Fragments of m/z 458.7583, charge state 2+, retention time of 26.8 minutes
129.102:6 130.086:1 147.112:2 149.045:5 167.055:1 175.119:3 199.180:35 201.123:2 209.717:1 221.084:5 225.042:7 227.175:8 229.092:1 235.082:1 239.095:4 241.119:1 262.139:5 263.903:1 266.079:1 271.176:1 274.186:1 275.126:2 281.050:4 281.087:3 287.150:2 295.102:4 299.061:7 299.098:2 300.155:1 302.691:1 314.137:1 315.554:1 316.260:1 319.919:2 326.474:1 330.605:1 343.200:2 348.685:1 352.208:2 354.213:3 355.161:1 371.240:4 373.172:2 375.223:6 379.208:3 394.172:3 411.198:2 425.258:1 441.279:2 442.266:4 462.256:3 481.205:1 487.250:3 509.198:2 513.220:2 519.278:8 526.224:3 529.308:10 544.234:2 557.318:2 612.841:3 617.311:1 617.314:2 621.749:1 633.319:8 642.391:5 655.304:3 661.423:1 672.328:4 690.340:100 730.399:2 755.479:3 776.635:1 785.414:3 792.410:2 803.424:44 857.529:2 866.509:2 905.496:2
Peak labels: {"y1+ +K": 147.112, "y2+ +D": 262.139, "y3+ +L": 375.223, "y4+ +S": 462.256, "y5+ +G": 519.278, "y6+ +N": 633.319, "y7+ +G": 690.340, "y8+ +L": 803.424, "b2+ +IL": 227.175, "y1-H2O+": 129.102, "y1-NH3+": 130.086, "y7-H2O+": 672.328, "y8-H2O+": 785.414, "a2+": 199.180, "int SL": 201.123, "int GNG": 229.092, "int GSLD": 373.172}
Candidates:
1) ILGNGSLDK	near certain
Calculated monoisotopic mass: 915.5025 Da
Intensity explained: 61%
Bonds covered: 8 of 8
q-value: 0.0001
Protein: Large ribosomal subunit protein uL15 (rplO, P0A0F5)
Measured neutral mass: 915.502 Da
Stretches of unproven order: none

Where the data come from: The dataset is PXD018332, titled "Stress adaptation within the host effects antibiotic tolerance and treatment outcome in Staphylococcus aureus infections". The sample under study is from Staphylococcus aureus. Peptides were produced with trypsin as the protease. The mass spectrometer used for acquisition was Q Exactive.